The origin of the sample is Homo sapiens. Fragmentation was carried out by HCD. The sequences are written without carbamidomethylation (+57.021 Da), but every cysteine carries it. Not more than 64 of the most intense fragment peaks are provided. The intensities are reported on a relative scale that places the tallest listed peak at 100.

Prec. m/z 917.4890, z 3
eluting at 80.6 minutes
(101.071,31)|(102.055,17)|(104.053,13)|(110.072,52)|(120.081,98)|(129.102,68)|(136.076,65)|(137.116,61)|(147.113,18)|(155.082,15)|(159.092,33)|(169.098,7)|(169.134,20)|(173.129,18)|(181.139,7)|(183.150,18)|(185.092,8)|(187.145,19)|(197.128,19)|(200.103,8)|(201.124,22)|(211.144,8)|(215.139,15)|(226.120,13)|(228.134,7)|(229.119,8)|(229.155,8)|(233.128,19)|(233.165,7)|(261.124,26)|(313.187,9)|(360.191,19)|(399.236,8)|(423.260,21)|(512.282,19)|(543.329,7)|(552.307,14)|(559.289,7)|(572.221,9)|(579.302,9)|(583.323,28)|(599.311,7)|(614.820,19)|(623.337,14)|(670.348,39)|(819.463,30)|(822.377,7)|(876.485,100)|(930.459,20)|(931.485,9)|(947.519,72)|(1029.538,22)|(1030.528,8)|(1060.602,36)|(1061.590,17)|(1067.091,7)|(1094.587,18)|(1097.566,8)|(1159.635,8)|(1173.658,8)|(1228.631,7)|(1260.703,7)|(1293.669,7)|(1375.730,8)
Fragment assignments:
147.113 → y1 +K
423.260 → y3 +YL
552.307 → y4 +E
623.337 → y5 +A
819.463 → y7 +PV
876.485 → y8 +G
947.519 → y9 +A
1060.602 → y10 +L
1260.703 → y12 +SL
1375.730 → y13 +D
185.092 → b2 +SP
599.311 → b7
670.348 → b8 +A
930.459 → b10 +PY
1029.538 → b11 +V
579.302 → b12^2 +Q
1228.631 → b13 +A
614.820 → b13^2
129.102 → y1-H2O
1293.669 → b26-H2O^2
155.082 → internal GP
169.098 → internal AP
169.134 → internal PV-CO
173.129 → internal SL-CO
197.128 → internal PV
200.103 → internal QA
201.124 → internal SL
226.120 → internal AGP
228.134 → internal VQ
233.128 → internal PY-CO
261.124 → internal PY
313.187 → internal PSK
360.191 → internal PYV
512.282 → internal PSKAGA
559.289 → internal PYVQA
101.071 → imm Q
102.055 → imm E
120.081 → imm F
136.076 → imm Y
Proposed peptide: SPSKAGAAPYVQAFDSLLAGPVAEYLK, probability 0.99
Intensity explained: 71%
From protein: Adenylyl cyclase-associated protein 1 (CAP1, Q01518)
Residues: 34-60
Protein's organism: Homo sapiens
Order taken from the database: S1-P2, S3-A7, P9-Y10, S16-L17, P21-V22, Y25-L26